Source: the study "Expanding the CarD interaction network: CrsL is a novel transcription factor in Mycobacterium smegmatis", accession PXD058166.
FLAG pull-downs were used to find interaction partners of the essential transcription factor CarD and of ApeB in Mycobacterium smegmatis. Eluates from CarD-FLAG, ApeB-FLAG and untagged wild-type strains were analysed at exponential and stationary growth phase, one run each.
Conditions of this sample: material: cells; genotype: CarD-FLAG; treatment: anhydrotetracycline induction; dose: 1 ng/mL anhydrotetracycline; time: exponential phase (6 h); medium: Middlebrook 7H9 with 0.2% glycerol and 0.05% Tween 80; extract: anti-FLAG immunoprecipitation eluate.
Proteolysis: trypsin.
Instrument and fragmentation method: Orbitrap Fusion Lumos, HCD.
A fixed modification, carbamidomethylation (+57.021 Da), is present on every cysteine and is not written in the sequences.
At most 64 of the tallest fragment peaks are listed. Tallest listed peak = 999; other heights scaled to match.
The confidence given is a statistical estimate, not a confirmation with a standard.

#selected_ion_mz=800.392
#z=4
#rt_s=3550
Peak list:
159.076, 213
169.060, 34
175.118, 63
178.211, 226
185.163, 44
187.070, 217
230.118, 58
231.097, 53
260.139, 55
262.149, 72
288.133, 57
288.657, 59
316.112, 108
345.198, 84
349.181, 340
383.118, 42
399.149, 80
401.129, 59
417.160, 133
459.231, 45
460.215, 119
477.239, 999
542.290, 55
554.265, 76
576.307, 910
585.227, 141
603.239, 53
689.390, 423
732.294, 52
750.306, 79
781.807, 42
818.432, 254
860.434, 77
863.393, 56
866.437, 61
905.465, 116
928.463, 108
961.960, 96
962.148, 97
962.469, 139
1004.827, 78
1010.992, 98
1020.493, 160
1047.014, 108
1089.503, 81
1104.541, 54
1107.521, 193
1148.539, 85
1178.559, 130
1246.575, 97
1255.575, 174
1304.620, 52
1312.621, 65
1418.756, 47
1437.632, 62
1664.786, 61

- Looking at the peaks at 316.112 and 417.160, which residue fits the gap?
  Peak-to-peak difference 101.048; matches threonine (T), residue mass 101.048.

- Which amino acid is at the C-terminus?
  R (arginine).

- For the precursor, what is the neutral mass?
  M = (m/z − 1.00728) × 4 = 3197.539 Da.

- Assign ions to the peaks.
  175.118 is y1+ | 262.149 is y2+ | 349.181 is y3+ | 477.239 is y4+ | 576.307 is y5+ | 288.657 is y5++ | 689.390 is y6+ | 345.198 is y6++ | 818.432 is y7+ | 905.465 is y8+ | 1020.493 is y9+ | 1107.521 is y10+ | 554.265 is y10++ | 1178.559 is y11+ | 1004.827 is y26+++ | 187.070 is b2+ | 316.112 is b3+ | 417.160 is b4+ | 603.239 is b5+ | 750.306 is b6+ | 863.393 is b7+ | 1664.786 is b14+ | 1010.992 is b17++ | 1255.575 is b22++ | 459.231 is y4-H2O+ | 460.215 is y4-NH3+ | 230.118 is y4-H2O++ | 1089.503 is y10-H2O+ | 169.060 is b2-H2O+ | 399.149 is b4-H2O+ | 585.227 is b5-H2O+ | 732.294 is b6-H2O+ | 1246.575 is b22-H2O++ | 159.076 is a2+ | 231.097 is ET internal | 260.139 is TW-CO internal | 288.133 is TW internal

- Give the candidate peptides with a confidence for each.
  - DAETWFLSKTEELNKEVASN[Deamidated]SELVQSSR (prob. 99%)